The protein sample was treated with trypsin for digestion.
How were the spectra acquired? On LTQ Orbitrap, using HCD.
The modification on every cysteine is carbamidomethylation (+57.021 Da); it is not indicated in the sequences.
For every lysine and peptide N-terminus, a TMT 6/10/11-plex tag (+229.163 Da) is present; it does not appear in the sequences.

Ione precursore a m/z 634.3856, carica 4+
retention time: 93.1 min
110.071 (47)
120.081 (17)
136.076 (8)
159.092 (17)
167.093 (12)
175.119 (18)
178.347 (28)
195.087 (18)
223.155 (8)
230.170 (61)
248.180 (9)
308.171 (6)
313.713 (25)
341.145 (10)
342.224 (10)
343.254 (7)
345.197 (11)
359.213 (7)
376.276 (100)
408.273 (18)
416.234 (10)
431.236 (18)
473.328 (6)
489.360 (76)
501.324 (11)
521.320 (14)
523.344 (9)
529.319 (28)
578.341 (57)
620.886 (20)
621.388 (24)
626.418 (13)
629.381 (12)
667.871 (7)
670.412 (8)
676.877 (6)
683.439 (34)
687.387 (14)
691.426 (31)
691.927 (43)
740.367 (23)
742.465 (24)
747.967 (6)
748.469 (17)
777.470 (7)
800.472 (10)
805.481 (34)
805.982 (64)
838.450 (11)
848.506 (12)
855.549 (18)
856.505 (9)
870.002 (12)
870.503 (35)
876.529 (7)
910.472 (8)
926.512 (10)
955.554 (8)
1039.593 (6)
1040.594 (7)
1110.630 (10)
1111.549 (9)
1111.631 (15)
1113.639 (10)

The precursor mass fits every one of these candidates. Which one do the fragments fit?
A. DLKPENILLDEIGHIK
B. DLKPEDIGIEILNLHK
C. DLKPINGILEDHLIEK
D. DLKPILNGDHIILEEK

Answer: A (DLKPENILLDEIGHIK).

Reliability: 0.99
Ions assigned:
y1: 376.276
y2: 489.360
y3: 626.418
y3++: 313.713
y4: 683.439
y4++: 342.224
y7: 1040.594
b1: 345.197
b3++: 408.273
b5++: 521.320
b6++: 578.341
b8++: 691.426
b9++: 747.967
b10++: 805.481
b11++: 870.002
internal-IGH: 308.171
internal-PEN: 341.145
imm. H: 110.071
intact tag: 230.170
b8++ isotope: 691.927
b10++ isotope: 805.982